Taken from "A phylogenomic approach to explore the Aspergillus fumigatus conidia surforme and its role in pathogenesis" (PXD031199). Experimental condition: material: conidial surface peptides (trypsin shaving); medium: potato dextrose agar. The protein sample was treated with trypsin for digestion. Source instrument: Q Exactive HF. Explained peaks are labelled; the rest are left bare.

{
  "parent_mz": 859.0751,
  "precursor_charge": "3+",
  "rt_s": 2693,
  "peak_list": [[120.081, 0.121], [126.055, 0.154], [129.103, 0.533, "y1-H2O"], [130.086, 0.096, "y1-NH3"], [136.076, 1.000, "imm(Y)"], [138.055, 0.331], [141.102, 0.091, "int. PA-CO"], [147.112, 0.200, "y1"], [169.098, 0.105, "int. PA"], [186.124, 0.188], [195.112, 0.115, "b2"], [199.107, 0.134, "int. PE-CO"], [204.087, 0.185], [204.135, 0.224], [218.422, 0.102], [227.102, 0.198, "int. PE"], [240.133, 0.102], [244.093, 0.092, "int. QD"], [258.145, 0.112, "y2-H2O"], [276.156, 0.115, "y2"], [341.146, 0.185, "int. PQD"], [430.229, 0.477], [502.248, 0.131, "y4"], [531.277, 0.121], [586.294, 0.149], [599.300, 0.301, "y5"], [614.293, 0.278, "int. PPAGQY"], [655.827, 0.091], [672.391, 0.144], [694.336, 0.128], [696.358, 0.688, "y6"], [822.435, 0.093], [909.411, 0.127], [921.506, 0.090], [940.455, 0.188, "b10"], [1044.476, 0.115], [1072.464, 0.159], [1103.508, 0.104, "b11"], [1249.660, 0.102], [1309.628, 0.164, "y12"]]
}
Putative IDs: {"PPPPPPQDGGYYPPAGQYPPPEEK": "90%"}
PTMs: none
Precursor mass error: -1.3 ppm
Share of listed intensity explained: 60%
Bond coverage: 9 of 23
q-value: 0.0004
Neutral mass: 2574.203 Da
Residues the ladder does not order: P3-G10, P13-Y18, P21-E22